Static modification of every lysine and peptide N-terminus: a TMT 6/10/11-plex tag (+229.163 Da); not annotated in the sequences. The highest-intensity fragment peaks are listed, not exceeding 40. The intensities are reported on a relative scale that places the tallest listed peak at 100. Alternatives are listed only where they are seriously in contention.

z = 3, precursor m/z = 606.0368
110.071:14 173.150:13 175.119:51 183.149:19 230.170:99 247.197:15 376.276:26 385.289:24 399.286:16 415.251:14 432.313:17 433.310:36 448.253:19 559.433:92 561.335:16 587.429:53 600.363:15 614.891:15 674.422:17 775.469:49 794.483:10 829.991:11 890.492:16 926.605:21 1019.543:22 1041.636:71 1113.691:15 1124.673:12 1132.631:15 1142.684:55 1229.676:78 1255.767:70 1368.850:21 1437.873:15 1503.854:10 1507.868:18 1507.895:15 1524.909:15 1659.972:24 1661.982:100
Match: KPIEDTLLSSVR
Estimated confidence: confident
Other possibilities: none in contention
Chemical formula: C75[13C]8H144N18[15N]2O24; Matched intensity: 68%; Backbone bonds with an ion: 9 of 11; Species: Canis lupus; Measured neutral mass: 1815.089 Da; Residues the ladder does not order: S9-V11
Marked peaks: 175.119 = y1, 230.170 = tag ion, 399.286 = b3 2+, 448.253 = y4, 559.433 = a1, 561.335 = y5, 587.429 = b1, 600.363 = p-NH3 3+, 674.422 = y6, 775.469 = y7, 890.492 = y8, 926.605 = b4, 1019.543 = y9, 1041.636 = b5, 1124.673 = b6-H2O, 1132.631 = y10, 1142.684 = b6, 1229.676 = y11, 1255.767 = b7, 1368.850 = b8, 1437.873 = b9-H2O, 1524.909 = b10-H2O

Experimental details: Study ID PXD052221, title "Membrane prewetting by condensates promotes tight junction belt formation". Organism(s): Canis lupus familiaris. The sample: strain: MDCK-II. Proteolytic enzyme: trypsin. The mass spectrometer was Orbitrap Fusion Lumos.